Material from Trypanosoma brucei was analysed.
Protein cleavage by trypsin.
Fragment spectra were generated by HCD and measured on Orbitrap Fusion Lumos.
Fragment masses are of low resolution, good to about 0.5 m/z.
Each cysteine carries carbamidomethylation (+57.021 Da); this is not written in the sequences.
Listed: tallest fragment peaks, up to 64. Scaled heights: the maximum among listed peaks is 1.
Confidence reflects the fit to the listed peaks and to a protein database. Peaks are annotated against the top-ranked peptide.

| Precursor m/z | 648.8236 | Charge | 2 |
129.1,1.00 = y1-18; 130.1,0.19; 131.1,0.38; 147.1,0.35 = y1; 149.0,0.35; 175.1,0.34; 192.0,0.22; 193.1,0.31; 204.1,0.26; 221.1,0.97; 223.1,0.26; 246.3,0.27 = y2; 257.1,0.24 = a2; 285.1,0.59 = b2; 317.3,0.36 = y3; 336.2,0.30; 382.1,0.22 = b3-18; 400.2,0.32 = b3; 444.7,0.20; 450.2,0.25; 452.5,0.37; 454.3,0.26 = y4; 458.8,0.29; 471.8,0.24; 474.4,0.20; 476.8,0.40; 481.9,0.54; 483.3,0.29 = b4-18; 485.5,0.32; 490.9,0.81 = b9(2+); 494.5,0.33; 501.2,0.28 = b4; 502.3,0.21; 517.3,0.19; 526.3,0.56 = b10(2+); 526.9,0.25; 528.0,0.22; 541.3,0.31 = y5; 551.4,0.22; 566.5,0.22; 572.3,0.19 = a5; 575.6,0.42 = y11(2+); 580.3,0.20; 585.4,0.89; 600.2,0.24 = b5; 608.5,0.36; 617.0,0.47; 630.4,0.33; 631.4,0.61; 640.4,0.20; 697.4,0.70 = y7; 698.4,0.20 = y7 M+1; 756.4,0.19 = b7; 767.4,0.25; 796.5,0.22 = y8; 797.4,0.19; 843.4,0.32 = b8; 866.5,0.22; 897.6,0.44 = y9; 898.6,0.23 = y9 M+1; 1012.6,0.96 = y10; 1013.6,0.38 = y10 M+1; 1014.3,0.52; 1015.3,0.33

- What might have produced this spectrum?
  * M(+15.99)HDTVGVSHAVK (0.98)

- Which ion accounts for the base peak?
  The m/z 129.1 peak is y1-18, meaning the last residue (K), charge 1+ after loss of water.